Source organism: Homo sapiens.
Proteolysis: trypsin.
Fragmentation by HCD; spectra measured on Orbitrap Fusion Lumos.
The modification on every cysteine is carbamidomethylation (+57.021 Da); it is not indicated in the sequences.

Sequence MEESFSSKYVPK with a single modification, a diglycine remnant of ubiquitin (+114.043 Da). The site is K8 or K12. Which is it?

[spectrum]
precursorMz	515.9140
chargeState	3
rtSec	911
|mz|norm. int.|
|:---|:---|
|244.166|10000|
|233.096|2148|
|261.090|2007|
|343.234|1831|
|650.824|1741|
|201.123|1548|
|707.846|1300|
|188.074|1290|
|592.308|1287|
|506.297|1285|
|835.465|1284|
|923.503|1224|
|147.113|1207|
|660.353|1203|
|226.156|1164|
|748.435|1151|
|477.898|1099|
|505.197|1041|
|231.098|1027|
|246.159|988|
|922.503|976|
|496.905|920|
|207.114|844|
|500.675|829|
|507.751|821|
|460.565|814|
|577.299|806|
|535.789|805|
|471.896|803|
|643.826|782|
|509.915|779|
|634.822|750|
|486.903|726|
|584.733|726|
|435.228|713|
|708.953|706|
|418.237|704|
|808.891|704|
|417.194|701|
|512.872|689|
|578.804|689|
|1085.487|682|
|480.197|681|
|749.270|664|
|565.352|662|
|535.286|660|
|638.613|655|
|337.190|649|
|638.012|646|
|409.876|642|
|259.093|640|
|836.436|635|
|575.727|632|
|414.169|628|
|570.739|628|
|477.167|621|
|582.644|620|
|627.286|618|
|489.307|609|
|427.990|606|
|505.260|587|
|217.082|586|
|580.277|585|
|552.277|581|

K8 bears the modification, and the peptide is MEESFSSK[GG]YVPK. Agreement with y2 at 244.166, y3 at 343.234 and y4 at 506.297 is found for K8 but not for K12.

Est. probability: 99%
Fragment ions:
- 147.11: y1
- 217.08: int(ES)
- 226.16: y2-H2O
- 231.10: int(EE-CO)
- 233.10: a2
- 244.17: y2
- 259.09: int(EE)
- 261.09: b2
- 343.23: y3
- 418.24: y6++
- 477.17: b4
- 506.30: y4
- 509.92: precursor-H2O+++
- 535.29: y8++
- 535.79: y8++ isotope
- 578.80: y9++
- 580.28: int(SSK[GG]Y)
- 592.31: int(SK[GG]YV)
- 707.85: y11++
- 748.44: y5
- 835.47: y6
- 922.50: y7